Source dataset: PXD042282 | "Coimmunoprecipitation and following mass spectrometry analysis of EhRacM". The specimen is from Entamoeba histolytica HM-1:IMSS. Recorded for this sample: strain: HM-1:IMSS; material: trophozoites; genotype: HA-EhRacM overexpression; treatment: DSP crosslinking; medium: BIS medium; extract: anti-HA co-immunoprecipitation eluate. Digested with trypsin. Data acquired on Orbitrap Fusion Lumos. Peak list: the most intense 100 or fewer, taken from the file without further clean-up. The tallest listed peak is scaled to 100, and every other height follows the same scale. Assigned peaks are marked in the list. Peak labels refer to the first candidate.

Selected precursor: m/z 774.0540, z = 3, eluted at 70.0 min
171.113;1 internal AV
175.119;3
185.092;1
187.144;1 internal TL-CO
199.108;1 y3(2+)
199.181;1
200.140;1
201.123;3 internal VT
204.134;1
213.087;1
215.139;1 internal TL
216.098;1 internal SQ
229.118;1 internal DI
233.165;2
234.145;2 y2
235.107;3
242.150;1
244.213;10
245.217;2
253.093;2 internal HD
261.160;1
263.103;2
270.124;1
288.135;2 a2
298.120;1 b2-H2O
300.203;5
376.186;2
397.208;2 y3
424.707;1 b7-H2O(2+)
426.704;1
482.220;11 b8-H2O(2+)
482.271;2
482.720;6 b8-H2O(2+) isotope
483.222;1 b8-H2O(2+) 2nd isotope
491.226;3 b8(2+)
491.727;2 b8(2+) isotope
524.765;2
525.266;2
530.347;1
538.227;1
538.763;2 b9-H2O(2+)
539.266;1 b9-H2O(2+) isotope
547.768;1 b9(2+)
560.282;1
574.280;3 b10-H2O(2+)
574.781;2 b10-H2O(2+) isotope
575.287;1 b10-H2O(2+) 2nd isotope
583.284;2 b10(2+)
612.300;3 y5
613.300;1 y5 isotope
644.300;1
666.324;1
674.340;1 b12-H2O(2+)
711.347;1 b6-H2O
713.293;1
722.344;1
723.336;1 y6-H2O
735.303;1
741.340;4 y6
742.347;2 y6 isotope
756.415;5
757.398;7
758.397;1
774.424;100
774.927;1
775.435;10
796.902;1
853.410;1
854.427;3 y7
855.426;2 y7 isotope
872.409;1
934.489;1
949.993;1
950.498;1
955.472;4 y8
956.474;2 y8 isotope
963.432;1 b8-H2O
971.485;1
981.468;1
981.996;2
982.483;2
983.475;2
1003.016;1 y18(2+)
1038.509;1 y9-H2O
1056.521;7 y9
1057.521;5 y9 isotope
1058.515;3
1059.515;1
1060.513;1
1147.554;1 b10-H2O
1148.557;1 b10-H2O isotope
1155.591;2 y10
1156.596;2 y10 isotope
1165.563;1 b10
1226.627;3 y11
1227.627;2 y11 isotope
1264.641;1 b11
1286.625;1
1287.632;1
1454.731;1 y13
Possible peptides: {"EWKDAVHDIAVTTLESQYSK": 0.99}
Modified residues: none | Theoretical neutral mass: 2319.1383 Da | Error: +0.8 ppm | Share of listed intensity explained: 35% | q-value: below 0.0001 | Protein's organism: Entamoeba histolytica | Observed mass: 2319.140 Da | Residues whose order the peaks leave open: E1-W2, K3-H7, S16-Q17, S19-K20